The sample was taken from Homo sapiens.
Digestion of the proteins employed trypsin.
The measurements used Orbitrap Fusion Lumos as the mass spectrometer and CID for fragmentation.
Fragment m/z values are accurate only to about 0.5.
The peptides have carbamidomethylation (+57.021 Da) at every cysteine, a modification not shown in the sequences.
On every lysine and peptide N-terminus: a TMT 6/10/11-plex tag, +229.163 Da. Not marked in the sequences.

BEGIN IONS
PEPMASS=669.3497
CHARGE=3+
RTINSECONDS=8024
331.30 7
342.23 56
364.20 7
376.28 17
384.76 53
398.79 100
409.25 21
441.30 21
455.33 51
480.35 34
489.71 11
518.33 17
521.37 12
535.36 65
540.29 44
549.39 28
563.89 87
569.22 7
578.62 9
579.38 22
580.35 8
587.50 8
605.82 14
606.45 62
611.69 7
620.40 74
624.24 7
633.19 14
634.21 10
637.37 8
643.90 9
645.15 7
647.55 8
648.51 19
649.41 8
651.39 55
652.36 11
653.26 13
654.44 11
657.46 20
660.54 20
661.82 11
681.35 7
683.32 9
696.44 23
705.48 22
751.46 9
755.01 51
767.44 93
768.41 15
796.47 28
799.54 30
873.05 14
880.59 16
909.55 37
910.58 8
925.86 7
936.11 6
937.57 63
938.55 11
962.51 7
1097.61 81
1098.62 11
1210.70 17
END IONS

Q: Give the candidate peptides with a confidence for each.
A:
1. SHDNIICGITSVAFSR: 0.99

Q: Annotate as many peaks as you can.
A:
398.79: b5++
767.44: y7
563.89: b8++
1097.61: y10
620.40: b9++
535.36: b7++
937.57: y9
342.23: b4++
455.33: b6++
755.01: b12-H2O++
909.55: b6
480.35: y4
799.54: b13++
549.39: y10++
796.47: b5
705.48: b11-H2O++
579.38: y5
409.25: y3
1210.70: y11
880.59: y8
768.41: y7 iso1
605.82: y11++
873.05: b14++
1098.62: y10 iso1
938.55: y9 iso1
683.32: b4
580.35: y5 iso1
910.58: b6 iso1
569.22: b3